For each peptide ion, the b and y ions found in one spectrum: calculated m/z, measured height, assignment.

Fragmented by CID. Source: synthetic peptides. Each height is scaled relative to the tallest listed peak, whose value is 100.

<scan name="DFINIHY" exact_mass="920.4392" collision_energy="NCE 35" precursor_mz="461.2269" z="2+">
<mz>182.081 263.103 319.140 330.179 370.690 376.187 403.713 432.224 490.230 546.267 603.314 659.351 740.373</mz>
<i>4 53 10 10 1 19 3 9 4 61 4 100 5</i>
<label>"y1" "b2" "y2" "y5(2+)" "b6(2+)" "b3" "y6(2+)" "y3" "b4" "y4" "b5" "y5" "b6"</label>
</scan>

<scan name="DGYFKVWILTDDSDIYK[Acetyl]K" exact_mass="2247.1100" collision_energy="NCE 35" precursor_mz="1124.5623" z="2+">
<mz>317.218 336.119 480.282 483.187 561.803 593.366 611.282 612.327 708.393 710.351 770.870 795.425 819.425 828.383 883.472 896.430 910.452 957.006 1009.514 1025.479 1038.538 1051.510 1067.049 1126.526 1223.646 1239.610 1338.673 1352.694 1453.700 1538.774 1540.732 1637.842 1655.759 1765.937 1768.843 1931.906</mz>
<i>2 3 10 7 2 11 6 2 3 40 1 21 2 1 8 25 27 7 41 32 5 5 55 2 12 70 13 48 12 100 6 36 16 3 11 7</i>
<label>"y2" "b3" "y3" "b4" "b9(2+)" "y4" "b5" "b10(2+)" "y5" "b6" "b13(2+)" "y6" "y13(2+)" "b14(2+)" "y14(2+)" "b7" "y7" "y15(2+)" "b8" "y8" "y16(2+)" "b17(2+)" "y17(2+)" "y9" "b10" "y10" "b11" "y11" "b12" "y12" "b13" "y13" "b14" "y14" "b15" "b16"</label>
</scan>

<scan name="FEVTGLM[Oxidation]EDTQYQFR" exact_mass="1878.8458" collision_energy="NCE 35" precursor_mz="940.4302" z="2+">
<mz>277.118 322.187 376.187 450.246 477.234 534.256 613.309 617.264 647.340 673.806 702.317 741.368 752.840 794.375 802.375 842.416 866.896 923.418 957.442 1038.445 1086.485 1139.493 1233.521 1267.551 1346.604 1403.626 1430.614 1504.674 1558.673 1603.742 1705.741</mz>
<i>8 16 9 30 9 3 70 5 14 4 6 28 83 18 74 41 5 25 39 19 61 11 100 33 24 71 28 30 24 4 14</i>
<label>"b2" "y2" "b3" "y3" "b4" "b5" "y4" "y9(2+)" "b6" "y10(2+)" "y11(2+)" "y5" "y12(2+)" "b7" "y13(2+)" "y6" "y14(2+)" "b8" "y7" "b9" "y8" "b10" "y9" "b11" "y10" "y11" "b12" "y12" "b13" "y13" "b14"</label>
</scan>

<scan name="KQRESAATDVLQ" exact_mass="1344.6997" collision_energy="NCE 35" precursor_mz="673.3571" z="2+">
<mz>260.160 359.229 386.209 413.262 436.733 494.246 542.305 543.781 545.280 575.304 600.323 609.310 629.337 646.341 700.374 717.378 771.411 804.410 872.458 933.452 987.485 1086.554 1089.553 1199.638 1217.612</mz>
<i>6 3 1 2 2 15 6 50 4 1 100 8 6 10 5 1 8 2 5 1 15 13 1 14 3</i>
<label>"y2" "y3" "b7(2+)" "b3" "b8(2+)" "b9(2+)" "b4" "b10(2+)" "y10(2+)" "y5" "b11(2+)" "y11(2+)" "b5" "y6" "b6" "y7" "b7" "y8" "b8" "y9" "b9" "b10" "y10" "b11" "y11"</label>
</scan>

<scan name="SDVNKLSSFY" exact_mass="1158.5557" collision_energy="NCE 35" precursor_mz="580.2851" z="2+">
<mz>182.081 203.066 302.135 329.150 372.698 416.182 429.721 479.256 489.748 503.214 536.769 544.273 616.298 657.357 744.389 831.421 858.436 957.504 978.489</mz>
<i>34 9 10 34 2 36 1 32 56 25 7 29 23 39 72 30 49 24 100</i>
<label>"y1" "b2" "b3" "y2" "b7(2+)" "y3" "y7(2+)" "y8(2+)" "b9(2+)" "y4" "y9(2+)" "b5" "y5" "b6" "b7" "b8" "y7" "y8" "b9"</label>
</scan>

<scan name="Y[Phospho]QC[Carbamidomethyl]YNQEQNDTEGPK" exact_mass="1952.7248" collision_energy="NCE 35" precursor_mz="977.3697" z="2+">
<mz>301.187 372.096 430.230 531.277 532.126 573.257 630.279 646.304 695.190 760.347 791.826 809.232 855.855 888.406 937.291 1017.448 1066.334 1145.507 1194.392 1259.550 1308.435 1422.613 1423.462 1524.510 1582.644 1653.552 1710.702</mz>
<i>17 21 8 18 27 1 2 19 12 59 98 18 4 54 43 80 24 44 19 100 10 36 25 4 21 12 4</i>
<label>"y3" "b2" "y4" "y5" "b3" "y10(2+)" "y11(2+)" "y6" "b4" "y7" "y13(2+)" "b5" "y14(2+)" "y8" "b6" "y9" "b7" "y10" "b8" "y11" "b9" "y12" "b10" "b11" "y13" "b12" "y14"</label>
</scan>

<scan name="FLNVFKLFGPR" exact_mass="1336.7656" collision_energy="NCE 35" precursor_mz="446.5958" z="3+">
<mz>238.634 261.160 272.172 295.176 329.193 359.224 375.203 431.763 432.758 474.271 476.262 482.292 539.314 589.346 595.856 621.340 749.434 862.519</mz>
<i>2 16 1 2 9 2 6 4 12 3 8 8 100 5 10 2 2 1</i>
<label>"y4(2+)" "b2" "y2" "y5(2+)" "y3" "y6(2+)" "b3" "b7(2+)" "y7(2+)" "b4" "y4" "y8(2+)" "y9(2+)" "y5" "y10(2+)" "b5" "b6" "b7"</label>
</scan>

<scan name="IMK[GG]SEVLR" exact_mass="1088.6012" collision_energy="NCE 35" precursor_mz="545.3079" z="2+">
<mz>175.119 245.132 258.661 288.203 387.271 401.710 423.246 487.270 488.766 516.314 574.302 603.346 703.344 802.413 845.484 915.497 976.524</mz>
<i>7 7 1 11 10 3 71 43 100 22 4 63 5 8 58 10 4</i>
<label>"y1" "b2" "y4(2+)" "y2" "y3" "b6(2+)" "y6(2+)" "b3" "y7(2+)" "y4" "b4" "y5" "b5" "b6" "y6" "b7" "y7"</label>
</scan>

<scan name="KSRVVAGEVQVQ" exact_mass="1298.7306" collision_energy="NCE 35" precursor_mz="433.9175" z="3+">
<mz>147.076 246.145 414.240 463.775 527.804 542.809 577.338</mz>
<i>14 11 4 4 78 1 100</i>
<label>"y1" "y2" "b8(2+)" "b9(2+)" "b10(2+)" "y10(2+)" "b11(2+)"</label>
</scan>

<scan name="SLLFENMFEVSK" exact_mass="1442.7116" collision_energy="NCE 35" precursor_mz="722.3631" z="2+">
<mz>234.145 314.207 333.213 461.276 462.256 565.763 590.318 609.324 622.305 678.847 704.361 740.365 835.402 854.408 982.470 983.450 1111.513 1130.519 1210.581 1243.603 1297.613</mz>
<i>9 21 12 9 24 10 12 30 100 6 43 11 11 48 7 72 10 87 20 28 7</i>
<label>"y2" "b3" "y3" "b4" "y4" "y9(2+)" "b5" "y5" "y10(2+)" "y11(2+)" "b6" "y6" "b7" "y7" "b8" "y8" "b9" "y9" "b10" "y10" "b11"</label>
</scan>